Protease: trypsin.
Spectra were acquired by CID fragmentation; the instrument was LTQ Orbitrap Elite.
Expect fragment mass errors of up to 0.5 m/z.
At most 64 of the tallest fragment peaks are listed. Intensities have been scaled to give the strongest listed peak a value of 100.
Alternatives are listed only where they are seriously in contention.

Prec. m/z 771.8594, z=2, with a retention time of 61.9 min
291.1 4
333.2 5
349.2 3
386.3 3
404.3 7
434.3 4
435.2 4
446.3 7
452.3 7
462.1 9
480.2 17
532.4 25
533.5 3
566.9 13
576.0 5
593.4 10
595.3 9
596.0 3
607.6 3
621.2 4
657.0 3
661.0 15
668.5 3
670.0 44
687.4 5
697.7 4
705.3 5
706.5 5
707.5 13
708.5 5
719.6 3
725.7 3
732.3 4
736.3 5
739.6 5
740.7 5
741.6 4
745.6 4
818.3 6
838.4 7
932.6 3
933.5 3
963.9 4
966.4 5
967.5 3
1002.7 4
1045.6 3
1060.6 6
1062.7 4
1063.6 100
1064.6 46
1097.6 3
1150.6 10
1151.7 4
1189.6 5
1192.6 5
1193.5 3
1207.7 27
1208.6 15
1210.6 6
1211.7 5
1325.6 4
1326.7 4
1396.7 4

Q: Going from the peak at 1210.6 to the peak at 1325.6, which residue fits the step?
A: The distance between the peaks is 115.0, which fits the residue mass of aspartate (D), 115.0.

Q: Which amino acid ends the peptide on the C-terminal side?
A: K, lysine.

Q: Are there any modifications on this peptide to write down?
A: No.

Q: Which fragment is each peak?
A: y3 333.2, y4 446.3, y5 593.4, y6 707.5, y7 838.4, y9 1063.6, y9++ 532.4, y10 1150.6, y10++ 576.0, y11 1207.7, y12++ 670.0, b5 480.2, b7 705.3, b10 1097.6, b11 1210.6, b12 1325.6, b13 1396.7, y9-H2O 1045.6, y10-H2O++ 566.9, y11-H2O 1189.6, y11-H2O++ 595.3, y12-H2O++ 661.0, b5-H2O 462.1, b7-H2O 687.4, b8-H2O 818.3, b11-H2O 1192.6, a5 452.3, y6 M+1 708.5, y9 M+1 1064.6, y10 M+1 1151.7, y11 M+1 1208.6, b11 M+1 1211.7, b12 M+1 1326.7

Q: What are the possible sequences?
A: {"GFMGSPQMNFLDAK": 0.99}

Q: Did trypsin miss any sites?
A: Missed cleavages: none.